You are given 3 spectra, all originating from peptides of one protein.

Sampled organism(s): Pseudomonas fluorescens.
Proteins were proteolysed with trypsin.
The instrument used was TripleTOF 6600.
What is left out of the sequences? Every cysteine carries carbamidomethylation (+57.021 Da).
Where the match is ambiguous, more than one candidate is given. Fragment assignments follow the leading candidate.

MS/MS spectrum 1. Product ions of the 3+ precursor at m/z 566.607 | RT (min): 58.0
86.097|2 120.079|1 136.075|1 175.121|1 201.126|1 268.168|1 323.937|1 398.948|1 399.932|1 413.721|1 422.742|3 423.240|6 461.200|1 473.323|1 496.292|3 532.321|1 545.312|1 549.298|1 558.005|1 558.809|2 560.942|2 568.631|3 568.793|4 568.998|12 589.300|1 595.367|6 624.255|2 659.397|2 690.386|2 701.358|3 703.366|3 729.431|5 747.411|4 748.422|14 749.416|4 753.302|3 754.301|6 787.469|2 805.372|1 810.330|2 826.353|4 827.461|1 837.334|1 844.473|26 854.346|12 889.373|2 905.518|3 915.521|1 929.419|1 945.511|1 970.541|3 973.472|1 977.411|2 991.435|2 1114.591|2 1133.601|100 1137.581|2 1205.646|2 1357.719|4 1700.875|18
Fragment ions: immonium L/I = 86.097, immonium Y = 136.075, y1 = 175.121, y8^2+ = 422.742, b4 = 461.200, y4 = 532.321, precursor-17^3+ = 560.942, b5 = 624.255, y6 = 690.386, y7 = 747.411, b6 = 753.302, a7 = 826.353, b7-17 = 837.334, y8 = 844.473, b7 = 854.346, y9 = 945.511
Putative peptide: SRGCYETPGGTIMLR (secure, 99%)

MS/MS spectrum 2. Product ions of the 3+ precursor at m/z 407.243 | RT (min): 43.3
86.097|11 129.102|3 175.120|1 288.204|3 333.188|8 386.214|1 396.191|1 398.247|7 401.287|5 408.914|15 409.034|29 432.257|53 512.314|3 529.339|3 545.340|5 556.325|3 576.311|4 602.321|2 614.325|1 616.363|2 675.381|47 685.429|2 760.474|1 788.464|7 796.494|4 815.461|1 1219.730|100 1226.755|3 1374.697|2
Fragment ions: immonium L/I = 86.097, y1 = 175.120, y3 = 333.188, y4 = 432.257, y5 = 545.340, b5 = 576.311, b6 = 675.381, a7 = 760.474, b7 = 788.464, y8 = 815.461
Putative peptide: LYKGNVIVTGR (secure, 99%)

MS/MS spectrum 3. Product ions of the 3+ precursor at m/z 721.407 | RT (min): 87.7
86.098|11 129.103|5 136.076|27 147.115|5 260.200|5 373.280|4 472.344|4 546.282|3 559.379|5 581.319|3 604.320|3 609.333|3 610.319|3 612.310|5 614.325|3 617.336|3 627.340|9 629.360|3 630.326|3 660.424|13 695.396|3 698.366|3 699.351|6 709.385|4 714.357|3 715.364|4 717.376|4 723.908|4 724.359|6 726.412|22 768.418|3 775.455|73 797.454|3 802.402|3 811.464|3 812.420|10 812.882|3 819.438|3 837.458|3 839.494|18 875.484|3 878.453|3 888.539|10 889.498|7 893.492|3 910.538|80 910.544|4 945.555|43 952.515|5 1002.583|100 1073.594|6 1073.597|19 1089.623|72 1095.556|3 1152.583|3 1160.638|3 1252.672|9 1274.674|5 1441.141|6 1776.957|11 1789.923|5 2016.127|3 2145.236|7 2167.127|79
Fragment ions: immonium L/I = 86.098, y1-18 = 129.103, immonium Y = 136.076, y1 = 147.115, y2 = 260.200, y3 = 373.280, y4 = 472.344, y5 = 559.379, b12^2+ = 609.333, b6-17 = 610.319, b6 = 627.340, y6 = 660.424, b7-17 = 709.385, b7 = 726.412, y7 = 775.455, b8 = 839.494, y8 = 888.539, b9-17 = 893.492, b9 = 910.538, y9 = 945.555, y10 = 1002.583, b10 = 1073.597, y11 = 1089.623, b11 = 1160.638, y12 = 1252.672, b13 = 1274.674, b18 = 1789.923, b20 = 2016.127
Putative peptide: ADVNKVVLAYSGGLDTSVILK (secure, 99%)

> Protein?
Argininosuccinate synthase (argG, Q3K7K0).

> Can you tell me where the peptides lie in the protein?
ADVNKVVLAYSGGLDTSVILK (2-22), SRGCYETPGGTIMLR (272-286), LYKGNVIVTGR (347-357).

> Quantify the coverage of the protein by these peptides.
Of 405 residues, they cover 47 (12%).